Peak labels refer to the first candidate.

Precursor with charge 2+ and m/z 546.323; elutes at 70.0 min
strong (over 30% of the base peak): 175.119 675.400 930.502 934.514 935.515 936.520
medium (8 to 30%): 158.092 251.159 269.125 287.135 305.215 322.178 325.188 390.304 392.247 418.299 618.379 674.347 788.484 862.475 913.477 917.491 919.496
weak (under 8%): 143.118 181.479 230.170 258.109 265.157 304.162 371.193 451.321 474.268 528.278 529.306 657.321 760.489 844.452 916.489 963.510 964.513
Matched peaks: y1 = 175.12 | y2 = 304.16 | y4 = 474.27 | y6 = 674.35 | b1 = 418.30 | b3 = 618.38 | b4 = 675.40 | b5 = 788.48 | y1-NH3 = 158.09 | y2-NH3 = 287.14 | y5-NH3 = 528.28 | y6-NH3 = 657.32 | a1 = 390.30 | a5 = 760.49 | internal EAG = 258.11 | internal EAGI = 371.19 | intact tag = 305.22
Match: (tmtpro)-IEAGIER [strong, 95%]
Modifications: a TMTpro tag on the N-terminus
Elemental formula: C41[13C]7H83N11[15N]2O15
Monoisotopic mass: 1090.6307 Da
Explained intensity: 37%
Bond coverage: 5 of 6
Order not shown by the fragments: E2-A3

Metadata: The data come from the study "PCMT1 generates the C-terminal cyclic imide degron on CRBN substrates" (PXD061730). Organisms in this study: Homo sapiens and Mus musculus. Recorded for this sample: run type: fraction series; material: hippocampus; tmt channels: wild type and Crbn knockout mice (4 each); fraction: 14. The protease here was trypsin. Instrument used: Orbitrap Eclipse. Fragmentation used: HCD.